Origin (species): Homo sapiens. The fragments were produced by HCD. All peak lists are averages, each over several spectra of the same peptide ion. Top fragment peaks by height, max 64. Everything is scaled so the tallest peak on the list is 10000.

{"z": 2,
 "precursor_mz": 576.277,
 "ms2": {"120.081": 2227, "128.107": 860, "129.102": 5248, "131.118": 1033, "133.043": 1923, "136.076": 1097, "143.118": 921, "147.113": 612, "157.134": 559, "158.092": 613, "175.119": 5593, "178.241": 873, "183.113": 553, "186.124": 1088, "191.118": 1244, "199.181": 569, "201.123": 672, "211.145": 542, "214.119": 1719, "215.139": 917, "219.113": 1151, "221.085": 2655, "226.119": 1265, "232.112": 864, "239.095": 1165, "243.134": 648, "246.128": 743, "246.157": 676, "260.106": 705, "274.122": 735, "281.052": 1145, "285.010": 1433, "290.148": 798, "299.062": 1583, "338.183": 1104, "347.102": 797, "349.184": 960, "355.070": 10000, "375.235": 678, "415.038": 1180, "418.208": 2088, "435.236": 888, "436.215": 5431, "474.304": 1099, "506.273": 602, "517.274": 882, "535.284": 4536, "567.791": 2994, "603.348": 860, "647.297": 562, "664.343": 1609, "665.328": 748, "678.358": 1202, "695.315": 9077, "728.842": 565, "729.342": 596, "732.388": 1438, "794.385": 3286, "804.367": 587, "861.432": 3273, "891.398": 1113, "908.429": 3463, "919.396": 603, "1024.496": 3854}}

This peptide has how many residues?
11 amino acid residues.

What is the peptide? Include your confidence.
GSVNVC(+57.02)VSSSR (prob. 0.99)

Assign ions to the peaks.
imm. C(cam) (133.04); y1-17 (158.09); y1 (175.12); b3-18 (226.12); y3 (349.18); y4-18 (418.21); y4 (436.22); y5-18 (517.27); y5 (535.28); y6 (695.32); y7 (794.39); y8-17 (891.40); y8 (908.43)